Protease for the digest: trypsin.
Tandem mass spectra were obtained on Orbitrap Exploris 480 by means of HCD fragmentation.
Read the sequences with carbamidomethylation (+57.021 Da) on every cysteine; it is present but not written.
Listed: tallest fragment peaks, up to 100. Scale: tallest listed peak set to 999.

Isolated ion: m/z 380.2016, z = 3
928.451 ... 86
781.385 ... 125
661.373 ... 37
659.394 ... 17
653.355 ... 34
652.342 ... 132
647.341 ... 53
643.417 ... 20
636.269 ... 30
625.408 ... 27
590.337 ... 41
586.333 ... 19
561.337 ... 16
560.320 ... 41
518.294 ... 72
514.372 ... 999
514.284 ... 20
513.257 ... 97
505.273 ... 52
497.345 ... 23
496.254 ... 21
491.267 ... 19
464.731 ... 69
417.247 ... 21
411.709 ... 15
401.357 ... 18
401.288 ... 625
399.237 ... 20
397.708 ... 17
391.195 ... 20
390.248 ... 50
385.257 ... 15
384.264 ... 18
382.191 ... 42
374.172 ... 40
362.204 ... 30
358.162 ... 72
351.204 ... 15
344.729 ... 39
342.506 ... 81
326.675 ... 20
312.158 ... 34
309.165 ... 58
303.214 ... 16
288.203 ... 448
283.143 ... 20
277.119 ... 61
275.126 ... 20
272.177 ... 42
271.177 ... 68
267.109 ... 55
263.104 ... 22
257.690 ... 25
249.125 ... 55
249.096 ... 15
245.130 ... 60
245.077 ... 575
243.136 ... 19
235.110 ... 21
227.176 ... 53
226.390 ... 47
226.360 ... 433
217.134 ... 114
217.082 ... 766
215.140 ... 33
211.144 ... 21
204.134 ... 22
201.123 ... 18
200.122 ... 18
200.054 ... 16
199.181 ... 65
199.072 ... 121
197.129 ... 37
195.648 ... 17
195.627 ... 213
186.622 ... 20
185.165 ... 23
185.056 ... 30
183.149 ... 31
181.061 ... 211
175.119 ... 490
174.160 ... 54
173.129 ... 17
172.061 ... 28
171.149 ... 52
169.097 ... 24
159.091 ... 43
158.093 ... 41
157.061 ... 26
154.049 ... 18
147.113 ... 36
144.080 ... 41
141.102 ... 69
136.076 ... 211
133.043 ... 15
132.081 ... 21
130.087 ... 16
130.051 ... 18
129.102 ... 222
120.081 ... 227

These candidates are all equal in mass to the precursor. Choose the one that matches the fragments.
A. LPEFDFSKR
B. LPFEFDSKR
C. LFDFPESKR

Answer: B, LPFEFDSKR.

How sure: 99%
Annotated peaks: 120.081 [imm F], 158.093 [y1-NH3], 175.119 [y1], 183.149 [a2], 186.622 [y3-H2O^2+], 195.627 [y3^2+], 211.144 [b2], 303.214 [y2], 326.675 [y5^2+], 342.506 [y8^3+], 382.191 [y6-H2O^2+], 390.248 [y3], 391.195 [y6^2+], 464.731 [y7^2+], 505.273 [y4], 513.257 [y8^2+], 652.342 [y5], 781.385 [y6], 928.451 [y7]